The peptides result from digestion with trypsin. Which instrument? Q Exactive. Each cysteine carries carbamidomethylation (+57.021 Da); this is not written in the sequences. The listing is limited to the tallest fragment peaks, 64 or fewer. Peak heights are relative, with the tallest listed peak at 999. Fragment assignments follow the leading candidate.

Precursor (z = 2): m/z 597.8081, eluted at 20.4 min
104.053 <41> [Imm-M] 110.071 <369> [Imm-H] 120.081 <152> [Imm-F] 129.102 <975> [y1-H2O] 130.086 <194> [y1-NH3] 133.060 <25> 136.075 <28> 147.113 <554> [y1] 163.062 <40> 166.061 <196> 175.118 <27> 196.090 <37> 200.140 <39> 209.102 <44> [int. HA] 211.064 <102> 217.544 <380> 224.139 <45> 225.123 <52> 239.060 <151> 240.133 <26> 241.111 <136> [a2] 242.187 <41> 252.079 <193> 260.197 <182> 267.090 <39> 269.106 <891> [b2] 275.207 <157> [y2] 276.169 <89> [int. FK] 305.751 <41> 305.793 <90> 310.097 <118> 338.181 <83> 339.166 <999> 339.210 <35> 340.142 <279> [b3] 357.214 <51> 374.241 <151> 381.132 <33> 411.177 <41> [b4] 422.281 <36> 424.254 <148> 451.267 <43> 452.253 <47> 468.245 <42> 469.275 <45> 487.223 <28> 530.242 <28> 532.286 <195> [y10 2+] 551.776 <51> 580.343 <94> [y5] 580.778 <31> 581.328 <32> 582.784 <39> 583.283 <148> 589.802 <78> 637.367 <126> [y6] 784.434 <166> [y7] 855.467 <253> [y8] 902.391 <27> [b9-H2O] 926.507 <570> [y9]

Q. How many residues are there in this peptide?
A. Number of residues: 11.

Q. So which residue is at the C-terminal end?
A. Lysine (K).

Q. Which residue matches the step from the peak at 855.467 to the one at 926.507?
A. The spacing of 71.040 matches alanine (A), whose residue mass is 71.037.

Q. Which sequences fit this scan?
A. MHAAFGGTFKK
ID confidence: 99%
Alternatives: none found